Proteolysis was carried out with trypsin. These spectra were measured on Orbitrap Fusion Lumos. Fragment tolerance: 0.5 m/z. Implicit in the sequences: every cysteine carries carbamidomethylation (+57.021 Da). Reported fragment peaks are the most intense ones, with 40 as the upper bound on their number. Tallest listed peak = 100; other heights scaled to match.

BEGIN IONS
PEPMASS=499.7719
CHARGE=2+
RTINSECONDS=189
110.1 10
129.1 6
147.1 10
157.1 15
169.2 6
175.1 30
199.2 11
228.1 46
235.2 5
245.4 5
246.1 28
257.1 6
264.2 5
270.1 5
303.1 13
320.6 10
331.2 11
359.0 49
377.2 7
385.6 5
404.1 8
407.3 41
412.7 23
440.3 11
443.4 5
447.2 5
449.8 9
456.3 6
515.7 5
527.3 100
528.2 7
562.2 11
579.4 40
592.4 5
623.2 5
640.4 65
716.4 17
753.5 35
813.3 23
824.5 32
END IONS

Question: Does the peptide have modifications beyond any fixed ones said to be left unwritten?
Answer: None to report.

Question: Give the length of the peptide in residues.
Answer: 9 residues.

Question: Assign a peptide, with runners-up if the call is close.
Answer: {"SSALISHQR": 0.99}

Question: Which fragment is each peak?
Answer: 110.1 Imm-H; 147.1 a2; 157.1 b2-H2O or y1-H2O; 175.1 y1 or b2; 228.1 b3-H2O; 246.1 b3; 264.2 y4²⁺; 303.1 y2; 320.6 y5²⁺; 331.2 a4; 377.2 y6²⁺; 412.7 y7²⁺ or b8²⁺; 440.3 y3; 447.2 y8-H2O²⁺; 456.3 y8²⁺; 527.3 y4; 528.2 y4 isotope; 640.4 y5; 753.5 y6; 824.5 y7